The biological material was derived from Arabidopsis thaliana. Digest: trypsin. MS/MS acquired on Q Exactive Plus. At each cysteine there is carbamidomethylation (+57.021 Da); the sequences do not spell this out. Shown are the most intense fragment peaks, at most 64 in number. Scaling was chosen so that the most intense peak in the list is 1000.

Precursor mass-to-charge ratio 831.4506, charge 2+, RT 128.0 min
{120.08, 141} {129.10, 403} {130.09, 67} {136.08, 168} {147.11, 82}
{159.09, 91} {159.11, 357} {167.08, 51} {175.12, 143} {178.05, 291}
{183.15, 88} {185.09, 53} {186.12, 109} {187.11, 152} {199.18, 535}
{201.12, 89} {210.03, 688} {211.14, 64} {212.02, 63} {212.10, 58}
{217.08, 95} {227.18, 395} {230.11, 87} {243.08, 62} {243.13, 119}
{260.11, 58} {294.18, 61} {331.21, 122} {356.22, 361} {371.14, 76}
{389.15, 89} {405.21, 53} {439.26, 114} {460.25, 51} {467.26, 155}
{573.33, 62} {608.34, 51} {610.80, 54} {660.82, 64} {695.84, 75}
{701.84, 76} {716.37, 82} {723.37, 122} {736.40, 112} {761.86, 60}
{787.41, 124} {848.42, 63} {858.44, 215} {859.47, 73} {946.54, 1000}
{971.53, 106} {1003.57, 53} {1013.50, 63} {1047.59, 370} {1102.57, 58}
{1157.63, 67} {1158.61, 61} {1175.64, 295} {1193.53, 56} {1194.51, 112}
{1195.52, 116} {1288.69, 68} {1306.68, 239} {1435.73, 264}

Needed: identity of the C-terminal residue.
Residue: arginine (R).

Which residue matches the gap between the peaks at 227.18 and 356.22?
The gap equals 129.04 and corresponds to glutamate (E), which has a residue mass of 129.04.

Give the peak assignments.
136.08: imm Y | 175.12: y1 | 183.15: int PL-CO | 199.18: a2 | 211.14: int PL | 212.10: int QT-H2O | 227.18: b2 | 230.11: int QT | 243.13: int IE | 260.11: int MQ | 331.21: y3 | 356.22: b3 | 371.14: int EMQ-H2O | 389.15: int EMQ | 460.25: y4 | 573.33: y5 | 716.37: b6 | 736.40: y6 | 946.54: y8 | 1047.59: y9 | 1157.63: y10-H2O | 1158.61: y10-NH3 | 1175.64: y10 | 1288.69: y11-H2O | 1306.68: y11 | 1435.73: y12

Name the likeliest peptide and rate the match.
LIEMQTPLYLEGVR
ID confidence: 99%

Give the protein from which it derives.
AFG1-like ATPase family protein (At2g25530, Q9SKJ6), residues 632 to 645; it is shared, with other genes numbering 4.

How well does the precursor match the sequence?
theoretical_mz=831.4502; error=+0.5 ppm.

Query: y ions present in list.
y1, y3, y4, y5, y6, y8, y9, y10, y11 and y12.